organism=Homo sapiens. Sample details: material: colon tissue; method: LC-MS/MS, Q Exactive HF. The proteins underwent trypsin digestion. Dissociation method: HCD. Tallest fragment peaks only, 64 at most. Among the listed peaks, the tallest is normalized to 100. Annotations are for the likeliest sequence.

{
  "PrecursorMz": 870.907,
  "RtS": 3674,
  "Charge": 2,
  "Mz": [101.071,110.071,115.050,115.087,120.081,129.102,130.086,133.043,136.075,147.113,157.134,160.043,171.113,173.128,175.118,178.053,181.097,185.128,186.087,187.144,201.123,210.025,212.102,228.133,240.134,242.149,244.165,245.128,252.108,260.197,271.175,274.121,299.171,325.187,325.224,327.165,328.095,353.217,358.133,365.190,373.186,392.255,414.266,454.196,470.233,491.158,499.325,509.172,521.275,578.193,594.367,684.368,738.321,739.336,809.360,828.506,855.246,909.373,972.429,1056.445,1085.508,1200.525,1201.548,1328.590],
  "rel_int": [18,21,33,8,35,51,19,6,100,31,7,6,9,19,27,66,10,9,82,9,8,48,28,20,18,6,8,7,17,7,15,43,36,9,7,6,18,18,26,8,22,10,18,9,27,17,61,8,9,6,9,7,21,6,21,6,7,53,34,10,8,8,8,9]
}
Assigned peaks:
147.11 → y1 +K
260.20 → y2 +L
521.28 → y4 +C[Carbamidomethyl]T
738.32 → y6 +GC[Carbamidomethyl]
809.36 → y7 +A
972.43 → y8 +Y
1085.51 → y9 +I
1200.53 → y10 +D
1328.59 → y12 +GA
115.05 → b1 +[Carbamyl]-A
186.09 → b2 +A
299.17 → b3 +L
470.23 → b5 +NG
129.10 → y1-H2O
130.09 → y1-NH3
271.18 → a3
358.13 → NGAD internal
133.04 → immonium C(cam)
136.08 → immonium Y
Top candidate: [Carbamyl]-AALNGADIYAGC[Carbamidomethyl]C[Carbamidomethyl]TLK
Posterior probability: 99%
Molecular formula: C72H117N21O25S2
Share of listed intensity explained: 41%
Bond coverage: 13 of 15
From protein: Heterogeneous nuclear ribonucleoprotein L-like (HNRNPLL, Q8WVV9)
Position in protein: 223-238
Measured neutral mass: 1739.799 Da
Order not fixed by the main ion series: G11-C12, C13-T14